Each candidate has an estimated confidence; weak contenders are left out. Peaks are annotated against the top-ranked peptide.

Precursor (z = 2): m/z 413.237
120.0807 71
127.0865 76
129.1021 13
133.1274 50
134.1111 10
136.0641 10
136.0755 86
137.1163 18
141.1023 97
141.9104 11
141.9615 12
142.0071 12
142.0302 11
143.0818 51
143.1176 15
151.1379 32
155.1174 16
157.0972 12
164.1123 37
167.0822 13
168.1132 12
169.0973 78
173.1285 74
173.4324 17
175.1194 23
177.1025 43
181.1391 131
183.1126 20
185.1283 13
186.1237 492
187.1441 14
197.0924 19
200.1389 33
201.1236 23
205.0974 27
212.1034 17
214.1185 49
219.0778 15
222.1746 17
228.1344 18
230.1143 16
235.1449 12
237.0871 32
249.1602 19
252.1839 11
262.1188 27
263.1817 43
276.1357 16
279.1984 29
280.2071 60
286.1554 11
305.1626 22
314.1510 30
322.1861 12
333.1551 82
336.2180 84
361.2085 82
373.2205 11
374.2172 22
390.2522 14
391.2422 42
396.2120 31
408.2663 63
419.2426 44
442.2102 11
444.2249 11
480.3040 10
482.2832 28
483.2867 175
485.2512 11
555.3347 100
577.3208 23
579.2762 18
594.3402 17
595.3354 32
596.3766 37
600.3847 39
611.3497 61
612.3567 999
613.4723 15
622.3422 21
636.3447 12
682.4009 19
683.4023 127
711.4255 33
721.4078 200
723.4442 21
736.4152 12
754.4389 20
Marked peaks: 181.14 = y1+ +R[+6.0201], 280.21 = y2+ +V, 408.27 = y3+ +Q, 555.33 = y4+ +F, 612.36 = y5+ +G, 711.43 = y6+ +V, 214.12 = b2+ +NV, 164.11 = y1-NH3+, 263.18 = y2-NH3+, 391.24 = y3-NH3+, 595.34 = y5-NH3+, 197.09 = b2-NH3+, 186.12 = a2+, 129.10 = internal VG-CO, 157.10 = internal VG, 177.10 = internal GF-CO, 200.14 = internal QV-CO, 205.10 = internal GF, 228.13 = internal QV, 276.14 = internal FQ, 333.16 = internal GFQ, 120.08 = imm. F
Ranked matches: {"NVGFQVR[+6.0201]": "99%"}
Modifications: a heavy SILAC label on R7 | Elemental formula: C30[13C]6H58N12O10 | Calculated mass: 824.4600 Da | Explained intensity: 52% | Cleavages seen: 6 of 6 | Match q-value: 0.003 | From protein: ATP-dependent RNA helicase DHX30 (DHX30, Q7L2E3) | Position in protein: 514-520 | Protein's organism: Homo sapiens | Observed mass: 824.459 Da | Order not fixed by the main ion series: none

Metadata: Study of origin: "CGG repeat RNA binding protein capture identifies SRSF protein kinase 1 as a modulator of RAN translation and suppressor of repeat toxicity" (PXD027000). The sample was obtained from Homo sapiens. The study captures proteins bound to CGG repeat RNA inside cells to find regulators of repeat-associated non-AUG (RAN) translation in FXTAS. HEK293T cells were SILAC-labelled, with light cells expressing a PP7-tagged AUG-nLuc control RNA, medium cells a CGG100 repeat RNA and heavy cells a GGGGCC70 repeat RNA. Tagged RNAs were pulled down via FLAG-tagged PP7 coat protein under basal conditions or after thapsigargin-induced stress, in two independent experiments. The protein sample was treated with trypsin for digestion. Instrument used: Orbitrap Fusion. Fragmentation used: HCD.